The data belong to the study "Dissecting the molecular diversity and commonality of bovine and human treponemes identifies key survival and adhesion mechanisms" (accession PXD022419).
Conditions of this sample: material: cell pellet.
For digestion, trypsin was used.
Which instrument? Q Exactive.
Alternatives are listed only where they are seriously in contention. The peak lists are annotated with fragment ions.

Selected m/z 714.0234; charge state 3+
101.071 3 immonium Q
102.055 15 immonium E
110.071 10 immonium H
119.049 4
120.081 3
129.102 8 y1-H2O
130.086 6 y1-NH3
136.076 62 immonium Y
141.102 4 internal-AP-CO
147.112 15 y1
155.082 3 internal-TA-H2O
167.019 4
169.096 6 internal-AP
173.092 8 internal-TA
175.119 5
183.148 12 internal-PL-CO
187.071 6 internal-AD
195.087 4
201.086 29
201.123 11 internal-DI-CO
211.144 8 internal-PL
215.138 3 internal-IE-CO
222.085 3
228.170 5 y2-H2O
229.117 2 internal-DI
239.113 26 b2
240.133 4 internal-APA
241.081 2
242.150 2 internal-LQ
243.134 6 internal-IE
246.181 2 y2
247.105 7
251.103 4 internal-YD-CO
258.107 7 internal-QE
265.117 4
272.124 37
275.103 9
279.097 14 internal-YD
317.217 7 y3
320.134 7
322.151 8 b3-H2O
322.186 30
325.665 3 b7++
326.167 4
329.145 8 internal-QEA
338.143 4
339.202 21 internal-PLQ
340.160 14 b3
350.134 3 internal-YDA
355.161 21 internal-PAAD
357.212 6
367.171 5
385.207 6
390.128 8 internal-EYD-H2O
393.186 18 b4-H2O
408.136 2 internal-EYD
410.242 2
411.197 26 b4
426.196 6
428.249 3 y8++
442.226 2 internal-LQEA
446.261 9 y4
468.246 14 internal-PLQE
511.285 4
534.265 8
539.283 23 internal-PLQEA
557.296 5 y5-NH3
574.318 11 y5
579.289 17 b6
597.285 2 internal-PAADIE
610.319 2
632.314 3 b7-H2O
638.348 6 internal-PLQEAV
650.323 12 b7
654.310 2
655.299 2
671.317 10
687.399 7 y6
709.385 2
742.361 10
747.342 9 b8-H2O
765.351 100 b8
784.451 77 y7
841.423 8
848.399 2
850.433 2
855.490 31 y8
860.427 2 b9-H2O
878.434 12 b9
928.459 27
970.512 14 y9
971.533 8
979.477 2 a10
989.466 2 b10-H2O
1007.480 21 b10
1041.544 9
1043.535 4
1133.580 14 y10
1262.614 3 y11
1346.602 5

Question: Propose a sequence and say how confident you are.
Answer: THTAPAADIEYDAPLQEAVK, very strong, 99%
Likely also present: AEALISVAHPDFR (2+, m/z 713.38): y1 175.119; b2 201.086; b3 272.124; y2 322.186; b4 385.207; y4 534.265; y6 742.361; y7 841.423; y8 928.459; y9 1041.544